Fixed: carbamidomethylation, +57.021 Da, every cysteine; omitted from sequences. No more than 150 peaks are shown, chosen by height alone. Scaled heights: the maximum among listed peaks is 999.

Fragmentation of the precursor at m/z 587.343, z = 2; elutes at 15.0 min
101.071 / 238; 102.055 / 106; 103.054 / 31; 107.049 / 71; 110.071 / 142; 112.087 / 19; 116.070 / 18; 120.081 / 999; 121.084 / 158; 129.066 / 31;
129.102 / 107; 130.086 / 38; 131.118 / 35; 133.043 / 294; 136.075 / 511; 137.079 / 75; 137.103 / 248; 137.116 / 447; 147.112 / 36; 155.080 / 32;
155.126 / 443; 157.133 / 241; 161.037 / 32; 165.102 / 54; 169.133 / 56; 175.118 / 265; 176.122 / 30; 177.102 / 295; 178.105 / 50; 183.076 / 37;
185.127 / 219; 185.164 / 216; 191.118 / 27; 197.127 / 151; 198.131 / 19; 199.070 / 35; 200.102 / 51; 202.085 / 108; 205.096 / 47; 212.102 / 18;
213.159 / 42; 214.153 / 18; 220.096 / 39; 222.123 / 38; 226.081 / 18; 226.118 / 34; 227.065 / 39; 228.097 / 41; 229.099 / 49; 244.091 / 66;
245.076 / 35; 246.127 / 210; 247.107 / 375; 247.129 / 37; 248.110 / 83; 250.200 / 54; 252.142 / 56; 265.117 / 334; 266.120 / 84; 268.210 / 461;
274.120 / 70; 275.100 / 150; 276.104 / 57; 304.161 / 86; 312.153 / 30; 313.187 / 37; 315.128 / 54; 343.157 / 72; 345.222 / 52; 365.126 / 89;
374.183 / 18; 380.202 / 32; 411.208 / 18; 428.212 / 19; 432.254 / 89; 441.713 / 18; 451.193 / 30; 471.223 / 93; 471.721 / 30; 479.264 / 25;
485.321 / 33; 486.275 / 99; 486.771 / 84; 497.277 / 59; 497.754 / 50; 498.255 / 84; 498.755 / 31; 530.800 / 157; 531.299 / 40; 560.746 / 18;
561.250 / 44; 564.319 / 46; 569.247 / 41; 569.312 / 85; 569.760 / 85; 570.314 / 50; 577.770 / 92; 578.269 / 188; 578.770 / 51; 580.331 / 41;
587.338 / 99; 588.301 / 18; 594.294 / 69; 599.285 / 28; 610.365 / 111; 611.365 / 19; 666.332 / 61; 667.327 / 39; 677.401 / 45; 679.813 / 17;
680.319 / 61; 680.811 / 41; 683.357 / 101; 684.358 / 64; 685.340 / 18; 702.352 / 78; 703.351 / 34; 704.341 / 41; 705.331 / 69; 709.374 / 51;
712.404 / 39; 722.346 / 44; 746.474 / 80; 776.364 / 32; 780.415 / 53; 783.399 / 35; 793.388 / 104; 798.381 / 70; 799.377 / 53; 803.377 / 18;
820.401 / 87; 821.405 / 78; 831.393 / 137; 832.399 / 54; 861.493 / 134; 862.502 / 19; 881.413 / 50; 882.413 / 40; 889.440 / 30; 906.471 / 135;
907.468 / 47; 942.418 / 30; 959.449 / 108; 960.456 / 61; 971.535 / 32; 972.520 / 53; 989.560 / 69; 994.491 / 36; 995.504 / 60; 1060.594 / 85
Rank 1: IAQDK[Label:13C(6)15N(2)]LNDIK[Label:13C(6)15N(2)], 0.99
Mods: a heavy SILAC label on K5 and a heavy SILAC label on K10
Molecular formula: C38[13C]12H88N10[15N]4O17
Theoretical neutral mass: 1172.6736 Da
Intensity explained: 28%
Protein match: DNA repair protein RAD50 (RAD50, Q92878)
Residues: 939-948
Fragment assignments: 155.126 y1 | 268.210 y2 | 497.277 y4 | 610.365 y5 | 746.474 y6 | 861.493 y7 | 989.560 y8 | 1060.594 y9 | 530.800 y9^2 | 185.127 b2 | 313.187 b3 | 428.212 b4 | 564.319 b5 | 677.401 b6 | 906.471 b8 | 137.116 y1-18 | 250.200 y2-18 | 479.264 y4-18 | 971.535 y8-18 | 972.520 y8-17 | 486.275 y8-18^2 | 486.771 y8-17^2 | 889.440 b8-17 | 157.133 a2 | 587.338 precursor^2 | 315.128 internal-AQD | 343.157 internal-LND | 380.202 internal-QDK[Label:13C(6)15N(2)] | 101.071 Imm-Q | 531.299 y9^2 13C | 611.365 y5 13C | 862.502 y7 13C | 907.468 b8 13C

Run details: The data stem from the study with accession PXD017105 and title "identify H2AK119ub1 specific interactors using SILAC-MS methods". Source organism: Homo sapiens. The sample: strain: HEK293T; material: nuclear extract pull-down; extract: mononucleosome pull-down, in-gel digest; bait: H2AK119ub1 mononucleosome and unmodified H2A mononucleosome mixed. The proteins had been digested by trypsin. Tandem mass spectra were obtained on Q Exactive by means of HCD fragmentation.